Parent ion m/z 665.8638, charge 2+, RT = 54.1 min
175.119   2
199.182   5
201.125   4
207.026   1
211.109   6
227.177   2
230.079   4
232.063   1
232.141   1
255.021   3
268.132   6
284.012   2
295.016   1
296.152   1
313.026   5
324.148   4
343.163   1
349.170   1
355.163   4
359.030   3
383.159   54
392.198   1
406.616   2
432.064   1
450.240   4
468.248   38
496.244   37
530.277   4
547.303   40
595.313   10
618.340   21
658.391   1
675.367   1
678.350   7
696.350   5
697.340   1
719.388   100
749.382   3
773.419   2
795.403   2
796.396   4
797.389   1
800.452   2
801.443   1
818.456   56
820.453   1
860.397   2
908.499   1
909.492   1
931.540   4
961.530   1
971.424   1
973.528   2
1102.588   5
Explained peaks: y1 +R at 175.12, y2 +G at 232.14, y5 +PAF at 547.30, y6 +A at 618.34, y7 +T at 719.39, y8 +V at 818.46, y9 +I at 931.54, y5-NH3 at 530.28, y8-H2O at 800.45, b2-NH3 at 211.11, b3-NH3 at 268.13, b4-NH3 at 383.16, b5-NH3 at 496.24, b6-NH3 at 595.31, internal VT at 201.13
Shortlist:
  LNGDIVTAPAFGR | 0.99
PTMs: none
Formula: C59H95N17O18
Precursor error: +6.7 ppm
Matched intensity: 73%
Bonds covered: 7 of 12
Precursor neutral mass: 1329.713 Da

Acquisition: The sample analysed here came from Homo sapiens. The enzyme used for digestion was trypsin. Fragmentation technique: HCD.